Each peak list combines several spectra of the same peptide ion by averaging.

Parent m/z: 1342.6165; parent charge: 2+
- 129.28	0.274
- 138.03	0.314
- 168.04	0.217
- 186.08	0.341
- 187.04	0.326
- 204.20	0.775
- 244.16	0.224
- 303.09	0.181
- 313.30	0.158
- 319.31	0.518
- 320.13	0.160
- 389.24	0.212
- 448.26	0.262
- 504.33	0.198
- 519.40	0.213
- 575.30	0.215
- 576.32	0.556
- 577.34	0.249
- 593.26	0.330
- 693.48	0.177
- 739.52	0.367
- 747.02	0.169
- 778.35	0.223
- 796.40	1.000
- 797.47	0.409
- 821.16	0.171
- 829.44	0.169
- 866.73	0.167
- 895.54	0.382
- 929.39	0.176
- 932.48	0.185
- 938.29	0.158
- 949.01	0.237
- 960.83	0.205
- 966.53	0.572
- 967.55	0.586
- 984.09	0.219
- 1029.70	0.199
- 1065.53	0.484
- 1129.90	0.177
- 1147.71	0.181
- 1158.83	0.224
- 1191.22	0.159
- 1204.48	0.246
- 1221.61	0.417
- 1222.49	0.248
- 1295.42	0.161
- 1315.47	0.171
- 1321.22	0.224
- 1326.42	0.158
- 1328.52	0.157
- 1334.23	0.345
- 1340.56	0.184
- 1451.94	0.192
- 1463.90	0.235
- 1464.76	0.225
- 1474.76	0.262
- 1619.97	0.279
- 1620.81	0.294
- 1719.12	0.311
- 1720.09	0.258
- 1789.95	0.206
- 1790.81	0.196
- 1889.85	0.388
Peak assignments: 129.28 = y1-H2O+; 186.08 = y2-H2O+; 204.20 = y2+; 244.16 = b3+; 319.31 = y3+; 448.26 = y4+; 519.40 = y5+; 576.32 = y6+; 577.34 = y6+ isotope; 739.52 = y7+; 778.35 = y8-H2O+; 796.40 = y8+; 797.47 = y8+ isotope; 895.54 = y9+; 966.53 = y10+; 1065.53 = y11+; 1147.71 = y23++ or y12-NH3+; 1221.61 = y13+; 1222.49 = y13+ isotope; 1326.42 = b13+; 1463.90 = b14+; 1464.76 = b14+ isotope; 1619.97 = b16+; 1620.81 = b16+ isotope; 1789.95 = b18+; 1790.81 = b18+ isotope
Call: SGVFSGSC[+57.0215]TTNLDHGVVAVGYGAEN[+0.9840]GK (99%)
PTMs: carbamidomethylation on C8 and deamidation on N25
Cleavages seen: 13 of 26
Residues the ladder does not order: S1-V3, F4-D13, G15-V16, G26-K27

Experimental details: Sample origin: Zea mays. How were the ions fragmented? By HCD. Low-resolution MS/MS; allow 0.5 m/z on fragment masses.